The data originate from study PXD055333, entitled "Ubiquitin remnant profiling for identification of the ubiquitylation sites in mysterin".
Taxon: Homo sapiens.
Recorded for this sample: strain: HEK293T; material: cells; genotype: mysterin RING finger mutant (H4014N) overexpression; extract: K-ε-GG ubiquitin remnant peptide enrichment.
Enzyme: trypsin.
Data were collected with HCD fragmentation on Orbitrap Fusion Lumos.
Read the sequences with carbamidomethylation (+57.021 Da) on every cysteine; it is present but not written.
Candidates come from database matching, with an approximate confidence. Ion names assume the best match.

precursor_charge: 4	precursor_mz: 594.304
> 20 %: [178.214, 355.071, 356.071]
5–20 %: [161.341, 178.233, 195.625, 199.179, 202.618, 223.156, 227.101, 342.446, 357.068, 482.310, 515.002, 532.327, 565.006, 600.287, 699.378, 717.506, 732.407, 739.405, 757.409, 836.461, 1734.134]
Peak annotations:
- 482.310: y4+
- 739.405: y6+ +EQ
- 836.461: y7+ +P
- 600.287: b4+
- 223.156: a2+
Best hit: HIWYIGGK[+114.0429]NEPEPEQPIPR [tentative]